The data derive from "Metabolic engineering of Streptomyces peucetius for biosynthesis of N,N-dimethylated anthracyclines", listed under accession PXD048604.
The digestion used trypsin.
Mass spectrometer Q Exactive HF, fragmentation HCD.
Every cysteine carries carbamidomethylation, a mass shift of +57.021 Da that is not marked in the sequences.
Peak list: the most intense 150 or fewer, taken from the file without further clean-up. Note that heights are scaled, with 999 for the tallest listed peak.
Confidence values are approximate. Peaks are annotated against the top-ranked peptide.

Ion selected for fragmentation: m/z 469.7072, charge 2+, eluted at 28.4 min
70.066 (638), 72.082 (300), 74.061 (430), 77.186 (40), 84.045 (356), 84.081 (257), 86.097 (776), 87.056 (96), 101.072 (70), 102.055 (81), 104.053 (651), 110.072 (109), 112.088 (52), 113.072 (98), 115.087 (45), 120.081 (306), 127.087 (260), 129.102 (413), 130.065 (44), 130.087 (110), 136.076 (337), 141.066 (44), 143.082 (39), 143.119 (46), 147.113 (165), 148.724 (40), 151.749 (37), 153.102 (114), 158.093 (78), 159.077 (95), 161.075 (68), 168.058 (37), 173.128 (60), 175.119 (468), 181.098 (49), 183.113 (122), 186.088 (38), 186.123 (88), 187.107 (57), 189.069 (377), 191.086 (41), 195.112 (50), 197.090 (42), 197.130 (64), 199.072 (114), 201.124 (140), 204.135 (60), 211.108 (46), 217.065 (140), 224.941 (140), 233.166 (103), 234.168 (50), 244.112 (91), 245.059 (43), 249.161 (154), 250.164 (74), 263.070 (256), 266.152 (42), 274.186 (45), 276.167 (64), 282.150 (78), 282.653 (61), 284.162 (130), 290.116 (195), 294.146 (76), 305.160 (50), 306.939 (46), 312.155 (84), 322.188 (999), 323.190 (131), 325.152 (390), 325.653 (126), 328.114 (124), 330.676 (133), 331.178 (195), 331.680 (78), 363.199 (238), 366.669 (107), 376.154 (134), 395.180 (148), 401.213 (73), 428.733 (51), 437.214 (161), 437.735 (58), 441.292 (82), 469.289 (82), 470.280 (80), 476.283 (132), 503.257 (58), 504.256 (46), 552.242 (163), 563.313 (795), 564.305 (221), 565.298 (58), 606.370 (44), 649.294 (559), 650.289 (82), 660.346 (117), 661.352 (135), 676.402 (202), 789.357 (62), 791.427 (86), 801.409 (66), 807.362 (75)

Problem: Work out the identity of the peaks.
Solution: 175.119 [y1+ +R]; 322.188 [y2+ +F]; 437.214 [y3+ +D]; 552.242 [y4+ +D]; 649.294 [y5+ +P]; 325.152 [y5++]; 807.362 [y7+ +GT]; 189.069 [b2+ +MG]; 290.116 [b3+ +T]; 158.093 [y1-NH3+]; 305.160 [y2-NH3+]; 366.669 [y6-H2O++]; 789.357 [y7-H2O+]; 395.180 [y7-H2O++]; 161.075 [a2+]; 328.114 [int. PDD]; 70.066 [imm(P)]; 74.061 [imm(T)]; 104.053 [imm(M)]; 112.088 [imm(R-NH3)]; 120.081 [imm(F)]; 323.190 [y2+ isotope]; 325.653 [y5++ isotope]

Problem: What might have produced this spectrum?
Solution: MGTPDDFR
Estimated confidence: confident, 99%
Further peaks fit a co-eluting peptide: M(+15.99)DLSLSTR, charge 2, m/z 469.74; its peaks: 263.070 [b2+]; 276.167 [y2+]; 363.199 [y3+]; 376.154 [b3+]; 476.283 [y4+]; 563.313 [y5+]; 676.402 [y6+]; 791.427 [y7+]